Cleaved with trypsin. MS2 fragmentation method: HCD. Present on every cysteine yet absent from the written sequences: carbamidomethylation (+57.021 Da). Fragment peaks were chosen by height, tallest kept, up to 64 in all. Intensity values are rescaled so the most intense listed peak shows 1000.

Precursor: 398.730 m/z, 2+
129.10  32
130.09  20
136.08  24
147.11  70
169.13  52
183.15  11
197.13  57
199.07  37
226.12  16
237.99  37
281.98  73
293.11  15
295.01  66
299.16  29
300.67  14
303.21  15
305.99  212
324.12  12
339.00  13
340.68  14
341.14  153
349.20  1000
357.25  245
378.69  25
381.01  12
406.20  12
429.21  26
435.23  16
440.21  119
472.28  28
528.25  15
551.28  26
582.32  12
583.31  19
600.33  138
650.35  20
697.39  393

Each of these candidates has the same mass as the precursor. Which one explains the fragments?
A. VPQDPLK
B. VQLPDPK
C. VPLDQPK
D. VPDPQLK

A, which is VPQDPLK. Count of matched b and y ions: 10 for A, 4 for B, 7 for C and 7 for D.

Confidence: 99%
Peak labels:
129.10,y1-H2O
130.09,y1-NH3
147.11,y1
169.13,a2
197.13,b2
226.12,internal PQ
300.67,y5 2+
340.68,y6-NH3 2+
341.14,internal PQD
349.20,y6 2+
357.25,y3
440.21,b4
472.28,y4
551.28,internal PQDPL
582.32,y5-H2O
583.31,y5-NH3
600.33,y5
650.35,b6
697.39,y6